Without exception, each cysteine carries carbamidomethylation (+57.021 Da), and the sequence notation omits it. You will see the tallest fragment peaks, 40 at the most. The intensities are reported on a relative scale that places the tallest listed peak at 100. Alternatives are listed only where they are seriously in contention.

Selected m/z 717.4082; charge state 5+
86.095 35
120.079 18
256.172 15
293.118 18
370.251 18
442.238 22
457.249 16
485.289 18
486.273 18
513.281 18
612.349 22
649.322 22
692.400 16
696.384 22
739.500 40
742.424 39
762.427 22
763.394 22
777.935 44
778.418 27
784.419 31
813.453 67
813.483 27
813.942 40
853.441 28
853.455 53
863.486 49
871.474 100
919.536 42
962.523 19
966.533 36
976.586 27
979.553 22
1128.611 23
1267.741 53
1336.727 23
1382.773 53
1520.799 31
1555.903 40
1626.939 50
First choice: RVQEVTASLSGVYELILVAATDGTLAADVRPLVR (prob. 90%)
Backbone bonds with an ion: 12 of 33 | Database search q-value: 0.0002 | Protein match: Metalloprotease TldD (tldD, P0AGG8) | Organism: Escherichia coli | Precursor neutral mass: 3582.005 Da | Order taken from the database: R1-E4, T6-A7, L9-G11, V12-I16, L17-V18, G23-D28, V29-R34
Fragment matches: y6 (739.500); y6²⁺ (370.251); y12 (1267.741); y13 (1382.773); y14²⁺ (742.424); y15²⁺ (777.935); y16²⁺ (813.453); y18²⁺ (919.536); b4 (513.281); b5 (612.349); b7 (784.419); b8 (871.474); b11 (1128.611); b18²⁺ (979.553); b2-NH3²⁺ (120.079); b8-H2O (853.455); b9-H2O (966.533); immonium L/I (86.095)

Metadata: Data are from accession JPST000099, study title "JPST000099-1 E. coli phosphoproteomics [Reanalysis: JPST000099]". The biological source of the sample is Escherichia coli. Experimental condition: extract: phosphopeptide enrichment. The proteins underwent trypsin digestion. The mass spectrometer was TripleTOF 5600.